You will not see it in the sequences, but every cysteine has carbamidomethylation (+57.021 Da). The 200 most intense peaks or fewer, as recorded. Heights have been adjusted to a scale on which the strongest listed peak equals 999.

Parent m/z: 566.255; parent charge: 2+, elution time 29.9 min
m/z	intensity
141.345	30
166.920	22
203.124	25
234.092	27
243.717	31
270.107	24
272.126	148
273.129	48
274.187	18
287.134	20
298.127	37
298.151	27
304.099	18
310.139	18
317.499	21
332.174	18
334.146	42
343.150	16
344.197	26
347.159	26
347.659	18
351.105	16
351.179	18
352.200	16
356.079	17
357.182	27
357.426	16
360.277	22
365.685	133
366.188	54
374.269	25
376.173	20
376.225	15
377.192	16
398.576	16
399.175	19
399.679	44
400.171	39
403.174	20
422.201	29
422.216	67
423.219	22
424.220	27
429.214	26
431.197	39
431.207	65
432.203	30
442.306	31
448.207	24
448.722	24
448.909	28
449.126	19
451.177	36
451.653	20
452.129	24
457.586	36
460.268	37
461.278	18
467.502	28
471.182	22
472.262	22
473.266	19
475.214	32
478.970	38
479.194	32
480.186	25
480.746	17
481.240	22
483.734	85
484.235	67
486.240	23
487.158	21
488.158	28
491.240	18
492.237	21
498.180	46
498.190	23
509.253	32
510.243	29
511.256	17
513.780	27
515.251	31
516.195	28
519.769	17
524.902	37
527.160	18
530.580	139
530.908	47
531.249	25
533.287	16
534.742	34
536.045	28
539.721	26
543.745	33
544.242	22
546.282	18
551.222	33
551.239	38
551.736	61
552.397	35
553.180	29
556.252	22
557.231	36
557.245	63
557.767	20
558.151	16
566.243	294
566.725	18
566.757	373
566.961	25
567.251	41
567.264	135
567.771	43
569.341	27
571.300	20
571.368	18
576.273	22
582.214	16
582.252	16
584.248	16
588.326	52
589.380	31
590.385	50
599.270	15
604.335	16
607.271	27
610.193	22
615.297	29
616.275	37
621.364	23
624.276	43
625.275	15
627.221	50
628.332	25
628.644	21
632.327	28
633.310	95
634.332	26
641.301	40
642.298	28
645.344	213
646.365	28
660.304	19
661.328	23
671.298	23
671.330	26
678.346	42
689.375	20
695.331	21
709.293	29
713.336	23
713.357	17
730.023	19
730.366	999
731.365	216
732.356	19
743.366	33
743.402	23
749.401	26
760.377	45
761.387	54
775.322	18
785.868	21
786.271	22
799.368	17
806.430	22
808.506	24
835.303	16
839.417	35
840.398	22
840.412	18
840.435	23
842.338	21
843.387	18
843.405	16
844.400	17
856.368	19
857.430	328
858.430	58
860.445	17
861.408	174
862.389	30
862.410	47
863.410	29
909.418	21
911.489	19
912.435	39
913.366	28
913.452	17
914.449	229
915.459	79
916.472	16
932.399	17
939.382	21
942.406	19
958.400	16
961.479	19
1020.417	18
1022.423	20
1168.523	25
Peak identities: none
Best hit: unidentified

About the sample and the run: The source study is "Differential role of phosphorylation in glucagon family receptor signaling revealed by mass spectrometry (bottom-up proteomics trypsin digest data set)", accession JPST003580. Organism(s): Homo sapiens. FreeStyle 293-F lysates; anti-FLAG (or streptavidin) enrichment on AssayMap Bravo; reduction, alkylation, trypsin/Lys-C digest; nanoElute C18 80 min gradient on timsTOF Pro, DDA-PASEF and DIA-PASEF; Mascot search and Skyline quantification. Sample conditions: strain: FreeStyle 293-F; material: cells; treatment: glucagon (1-29); dose: 1 µM; time: 10 min. The digest was prepared with trypsin.